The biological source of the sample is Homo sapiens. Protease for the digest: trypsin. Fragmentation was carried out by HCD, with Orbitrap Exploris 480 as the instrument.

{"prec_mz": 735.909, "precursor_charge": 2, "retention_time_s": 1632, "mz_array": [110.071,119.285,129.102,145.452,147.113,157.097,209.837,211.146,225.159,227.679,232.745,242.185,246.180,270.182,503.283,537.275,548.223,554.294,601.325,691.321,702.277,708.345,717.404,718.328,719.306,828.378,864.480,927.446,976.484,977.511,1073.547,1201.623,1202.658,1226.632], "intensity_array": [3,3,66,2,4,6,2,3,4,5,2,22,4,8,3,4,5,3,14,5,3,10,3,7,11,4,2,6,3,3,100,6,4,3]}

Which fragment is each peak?
1073.55 = y10 | 129.10 = a2 | 242.19 = a3 | 601.33 = y11^2+ | 270.18 = b3 | 157.10 = b2 | 1201.62 = y11 | 246.18 = y2 | 147.11 = y1 | 537.28 = y10^2+ | 976.48 = y9 | 717.40 = y6 | 503.28 = y4

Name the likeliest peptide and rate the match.
1. GVLKPGSDTLQEVK 99%

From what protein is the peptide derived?
Chymase (CMA1, P23946), residues 153 to 166.

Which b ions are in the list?
b2 and b3.

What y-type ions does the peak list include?
y1, y2, y4, y6, y9, y10 and y11.

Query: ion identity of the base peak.
Peak m/z 1073.547 -> y10: the last 10 residues (PGSDTLQEVK), charge 1+.